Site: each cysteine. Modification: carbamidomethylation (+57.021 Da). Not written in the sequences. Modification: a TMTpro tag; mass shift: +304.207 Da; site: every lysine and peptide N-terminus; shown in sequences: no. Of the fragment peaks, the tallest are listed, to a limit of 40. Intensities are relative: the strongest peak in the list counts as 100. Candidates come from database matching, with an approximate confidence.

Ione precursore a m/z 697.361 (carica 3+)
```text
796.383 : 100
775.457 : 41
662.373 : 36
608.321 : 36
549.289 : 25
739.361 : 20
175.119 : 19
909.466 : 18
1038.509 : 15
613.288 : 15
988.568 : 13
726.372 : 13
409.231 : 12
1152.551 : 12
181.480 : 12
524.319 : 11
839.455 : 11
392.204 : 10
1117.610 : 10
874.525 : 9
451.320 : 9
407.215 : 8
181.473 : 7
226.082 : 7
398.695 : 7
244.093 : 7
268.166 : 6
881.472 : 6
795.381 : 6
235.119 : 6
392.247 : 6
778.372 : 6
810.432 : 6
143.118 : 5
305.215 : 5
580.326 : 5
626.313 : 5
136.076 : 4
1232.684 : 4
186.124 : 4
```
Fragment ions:
175.119  y1
409.231  y3
613.288  y5
726.372  y6
839.455  y7
392.247  b1
608.321  b3
739.361  b4
796.383  b5
909.466  b6
1038.509  b7
1152.551  b8
392.204  y3-NH3
549.289  y5-CH4SO
662.373  y6-CH4SO
775.457  y7-CH4SO
874.525  y8-CH4SO
988.568  y9-CH4SO
1117.610  y10-CH4SO
778.372  b5-H2O
580.326  a3
881.472  a6
226.082  int EN-H2O
235.119  int PH
244.093  int EN
305.215  cleaved tag
Candidates, best first:
1. SSEMGIENVILGM(ox)PHR [99%]
PTMs: oxidation on M13; Chemical formula: C82[13C]7H149N23[15N]2O28S2; Explained intensity: 83%; Cleavages seen: 12 of 15; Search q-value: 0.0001; Observed mass: 2089.061 Da; Residues the ladder does not order: S2-E3, G12-M13, P14-H15

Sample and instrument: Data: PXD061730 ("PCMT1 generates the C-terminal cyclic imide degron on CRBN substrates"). The study's record names Homo sapiens and Mus musculus. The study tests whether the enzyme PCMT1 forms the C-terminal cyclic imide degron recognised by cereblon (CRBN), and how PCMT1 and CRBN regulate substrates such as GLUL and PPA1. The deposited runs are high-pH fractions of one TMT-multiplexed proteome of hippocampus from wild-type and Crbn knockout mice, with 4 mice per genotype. The sample: run type: fraction series; material: hippocampus; tmt channels: wild type and Crbn knockout mice (4 each); fraction: 14. Proteolytic enzyme: trypsin. Spectra were acquired by HCD fragmentation; the instrument was Orbitrap Eclipse.